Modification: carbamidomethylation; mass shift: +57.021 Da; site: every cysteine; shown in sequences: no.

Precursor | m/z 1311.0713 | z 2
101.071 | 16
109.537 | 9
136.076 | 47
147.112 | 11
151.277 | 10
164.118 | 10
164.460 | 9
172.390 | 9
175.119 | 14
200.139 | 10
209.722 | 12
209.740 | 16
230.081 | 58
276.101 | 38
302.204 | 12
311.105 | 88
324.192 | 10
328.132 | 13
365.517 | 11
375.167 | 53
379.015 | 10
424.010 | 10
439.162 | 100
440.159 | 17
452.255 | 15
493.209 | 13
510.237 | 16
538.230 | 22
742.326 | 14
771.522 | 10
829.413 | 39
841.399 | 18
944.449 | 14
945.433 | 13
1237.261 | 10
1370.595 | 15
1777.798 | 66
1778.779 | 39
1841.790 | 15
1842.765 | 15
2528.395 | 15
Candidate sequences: {"YM(+15.99)QVLEPYFNNM(+15.99)DDQYSYLR": "90%"}
Modifications: oxidation on M2 and oxidation on M12; Formula: C117H165N27O38S2; Monoisotopic mass: 2620.1250 Da; Share of listed intensity explained: 46%; Protein's organism: Phaeodactylum tricornutum; Precursor neutral mass: 2620.128 Da; Residues whose order the peaks leave open: Y1-M2, L5-E6, P7-D13, Q15-L19
Annotation: 175.12 -> y(1), 829.41 -> y(6), 944.45 -> y(7), 1841.79 -> y(14), 311.11 -> b(2), 439.16 -> b(3), 538.23 -> b(4), 1370.60 -> y(11)-CH4SO, 375.17 -> b(3)-CH4SO, 510.24 -> a(4), 101.07 -> Q immonium, 136.08 -> Y immonium

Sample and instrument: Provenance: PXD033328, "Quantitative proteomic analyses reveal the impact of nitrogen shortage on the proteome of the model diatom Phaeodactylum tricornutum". Sample: Phaeodactylum tricornutum. The proteins had been digested by trypsin. Fragmentation was carried out by HCD, with Q Exactive HF as the instrument.